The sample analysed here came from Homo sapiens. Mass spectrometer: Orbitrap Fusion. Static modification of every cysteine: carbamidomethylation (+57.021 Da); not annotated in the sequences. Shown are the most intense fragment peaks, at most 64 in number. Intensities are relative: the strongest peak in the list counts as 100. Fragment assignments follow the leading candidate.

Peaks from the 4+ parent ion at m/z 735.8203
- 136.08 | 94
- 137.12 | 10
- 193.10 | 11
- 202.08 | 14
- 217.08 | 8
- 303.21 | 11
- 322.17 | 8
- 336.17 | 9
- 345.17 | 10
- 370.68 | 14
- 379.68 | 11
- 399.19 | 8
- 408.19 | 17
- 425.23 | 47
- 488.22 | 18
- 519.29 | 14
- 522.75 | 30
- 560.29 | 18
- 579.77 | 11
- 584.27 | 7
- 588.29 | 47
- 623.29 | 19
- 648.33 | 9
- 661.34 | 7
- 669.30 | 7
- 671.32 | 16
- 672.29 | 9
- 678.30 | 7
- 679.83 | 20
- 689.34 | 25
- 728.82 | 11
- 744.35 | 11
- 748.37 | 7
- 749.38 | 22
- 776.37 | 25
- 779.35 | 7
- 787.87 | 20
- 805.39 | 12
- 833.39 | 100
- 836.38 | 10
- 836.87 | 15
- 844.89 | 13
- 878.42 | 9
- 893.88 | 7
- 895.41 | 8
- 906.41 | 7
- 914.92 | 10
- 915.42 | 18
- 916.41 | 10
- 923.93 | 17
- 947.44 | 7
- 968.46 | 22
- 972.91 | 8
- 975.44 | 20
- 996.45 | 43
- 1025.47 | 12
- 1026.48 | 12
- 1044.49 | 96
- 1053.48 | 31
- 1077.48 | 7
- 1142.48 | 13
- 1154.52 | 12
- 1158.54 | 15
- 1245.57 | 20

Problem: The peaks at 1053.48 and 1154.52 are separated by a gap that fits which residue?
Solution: The gap is 101.04, which matches threonine (T), residue mass 101.05.

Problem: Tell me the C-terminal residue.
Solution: K (lysine).

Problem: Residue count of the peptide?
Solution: Residues: 26.

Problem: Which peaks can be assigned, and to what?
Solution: [(303.21, "y2 +RK"), (519.29, "y4 +SE"), (648.33, "y5 +E"), (749.38, "y6 +T"), (878.42, "y7 +E"), (1142.48, "y9 +PS[+79.9663]"), (728.82, "y12^2 +LSN"), (836.87, "y14^2 +SE"), (893.88, "y15^2 +N"), (972.91, "y17^2 +GT"), (425.23, "b4"), (588.29, "b5 +Y"), (689.34, "b6 +T"), (345.17, "b6^2"), (776.37, "b7 +S"), (833.39, "b8 +G"), (996.45, "b9 +Y"), (1053.48, "b10 +G"), (1154.52, "b11 +T"), (678.30, "b13^2 +NS"), (947.44, "y8-H3PO4"), (1044.49, "y9-H3PO4"), (522.75, "y9-H3PO4^2"), (1158.54, "y10-H3PO4"), (579.77, "y10-H3PO4^2"), (1245.57, "y11-H3PO4"), (623.29, "y11-H3PO4^2"), (679.83, "y12-H3PO4^2"), (744.35, "y13-H3PO4^2"), (787.87, "y14-H3PO4^2"), (844.89, "y15-H3PO4^2"), (895.41, "y16-H3PO4^2"), (923.93, "y17-H3PO4^2"), (1077.48, "y20-H3PO4^2"), (671.32, "b6-H2O"), (336.17, "b6-H2O^2"), (379.68, "b7-H2O^2"), (669.30, "b13-H2O^2"), (560.29, "a5"), (661.34, "a6"), (748.37, "a7"), (805.39, "a8"), (968.46, "a9"), (1025.47, "a10"), (202.08, "internal NS"), (217.08, "internal SE"), (136.08, "imm Y"), (1026.48, "a10 iso1")]

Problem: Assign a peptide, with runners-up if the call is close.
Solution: RGPNYTSGYGTNSELSNPS[+79.9663]ETESERK, probability 0.99

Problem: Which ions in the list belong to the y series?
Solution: y2, y4, y5, y6, y7, y9, y12, y14, y15 and y17.